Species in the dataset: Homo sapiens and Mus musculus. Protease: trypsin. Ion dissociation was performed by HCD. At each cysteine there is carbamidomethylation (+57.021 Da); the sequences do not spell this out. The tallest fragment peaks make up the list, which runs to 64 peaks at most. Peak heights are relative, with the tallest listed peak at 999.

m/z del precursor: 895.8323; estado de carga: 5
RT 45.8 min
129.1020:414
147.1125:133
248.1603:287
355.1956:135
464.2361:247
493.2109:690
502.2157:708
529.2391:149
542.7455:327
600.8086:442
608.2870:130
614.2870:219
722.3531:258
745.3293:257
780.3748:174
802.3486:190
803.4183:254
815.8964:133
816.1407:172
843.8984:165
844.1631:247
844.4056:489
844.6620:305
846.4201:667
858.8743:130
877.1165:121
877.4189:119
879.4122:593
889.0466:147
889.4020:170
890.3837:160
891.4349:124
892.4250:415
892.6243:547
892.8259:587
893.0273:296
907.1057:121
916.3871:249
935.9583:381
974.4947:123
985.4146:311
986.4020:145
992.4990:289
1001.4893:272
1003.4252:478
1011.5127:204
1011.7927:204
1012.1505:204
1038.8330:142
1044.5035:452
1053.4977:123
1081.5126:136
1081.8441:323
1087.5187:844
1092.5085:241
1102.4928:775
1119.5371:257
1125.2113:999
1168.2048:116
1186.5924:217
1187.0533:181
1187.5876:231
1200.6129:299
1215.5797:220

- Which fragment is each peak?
  * 129.1020 = y1-18
* 147.1125 = y1
* 248.1603 = y2
* 355.1956 = int PEK
* 464.2361 = y4
* 493.2109 = b9-18(2+)
* 502.2157 = b9(2+)
* 542.7455 = b10-18(2+)
* 600.8086 = y11(2+)
* 608.2870 = b11(2+)
* 614.2870 = b5
* 722.3531 = y13(2+)
* 745.3293 = b6
* 802.3486 = b7
* 843.8984 = y15(2+)
* 846.4201 = y8
* 858.8743 = b15(2+)
* 879.4122 = y16(2+)
* 892.4250 = precursor-17(5+)
* 892.6243 = precursor-17(5+) isotope
* 892.8259 = precursor-17(5+) 2nd isotope
* 893.0273 = precursor-17(5+) 3rd isotope
* 916.3871 = b8
* 935.9583 = y17(2+)
* 985.4146 = b9-18
* 986.4020 = b9-17
* 992.4990 = y18(2+)
* 1001.4893 = y26(3+)
* 1003.4252 = b9
* 1044.5035 = y27(3+)
* 1087.5187 = y28(3+)
* 1092.5085 = b28(3+)
* 1102.4928 = b10
* 1119.5371 = precursor(4+)
* 1125.2113 = y29(3+)
* 1186.5924 = y21(2+)
* 1187.5876 = a11
* 1200.6129 = y11
* 1215.5797 = b11

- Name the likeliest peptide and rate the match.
  NRDVEMGNSVIEENEMKKPYQLIAQDNEPEKPVADSETK
Certainty: very high

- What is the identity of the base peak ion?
  mz=1125.2113; ion=y29(3+); description=the last 29 residues (IEENEMKKPYQLIAQDNEPEKPVADSETK), charge 3+

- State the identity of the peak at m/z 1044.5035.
  The identity of the m/z 1044.5035 peak is y27(3+): the last 27 residues (ENEMKKPYQLIAQDNEPEKPVADSETK), charge 3+.